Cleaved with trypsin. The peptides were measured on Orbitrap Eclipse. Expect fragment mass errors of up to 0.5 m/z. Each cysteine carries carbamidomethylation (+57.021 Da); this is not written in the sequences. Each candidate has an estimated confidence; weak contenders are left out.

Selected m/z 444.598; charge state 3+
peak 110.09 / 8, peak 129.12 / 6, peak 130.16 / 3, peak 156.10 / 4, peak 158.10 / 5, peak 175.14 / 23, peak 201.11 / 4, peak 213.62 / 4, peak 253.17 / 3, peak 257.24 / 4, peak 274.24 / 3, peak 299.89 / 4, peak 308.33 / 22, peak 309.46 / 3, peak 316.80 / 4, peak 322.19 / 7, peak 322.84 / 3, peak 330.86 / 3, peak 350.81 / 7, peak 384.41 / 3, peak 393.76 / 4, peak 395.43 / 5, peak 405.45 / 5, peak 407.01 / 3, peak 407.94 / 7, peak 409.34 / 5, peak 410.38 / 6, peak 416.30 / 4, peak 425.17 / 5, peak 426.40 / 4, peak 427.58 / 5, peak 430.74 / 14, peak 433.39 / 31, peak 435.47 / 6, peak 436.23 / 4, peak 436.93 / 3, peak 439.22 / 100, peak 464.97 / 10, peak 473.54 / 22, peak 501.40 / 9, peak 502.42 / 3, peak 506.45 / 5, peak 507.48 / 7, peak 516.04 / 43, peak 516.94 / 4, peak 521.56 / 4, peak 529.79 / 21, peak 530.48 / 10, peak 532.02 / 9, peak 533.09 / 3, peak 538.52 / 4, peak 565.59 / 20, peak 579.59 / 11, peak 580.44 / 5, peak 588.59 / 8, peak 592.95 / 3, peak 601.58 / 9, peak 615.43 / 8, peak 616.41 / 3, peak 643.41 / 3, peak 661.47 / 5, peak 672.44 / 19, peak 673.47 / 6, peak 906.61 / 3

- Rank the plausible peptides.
  - IRRPHGNGGIVR, probability 99%

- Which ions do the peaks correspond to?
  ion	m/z
y1	175.14
y6^2+	308.33
b9^2+	473.54
b10^2+	529.79
y7	672.44
b11^2+	579.59
y10^2+	532.02
y5	501.40
y6	615.43
imm. H	110.09
y7 M+1	673.47
y8^2+	405.45
b3-NH3	409.34
b7^2+	416.30
y5 M+1	502.42
b5-NH3	643.41
y9	906.61
y6 M+1	616.41
y2	274.24

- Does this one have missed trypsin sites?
  n = 1; after R2.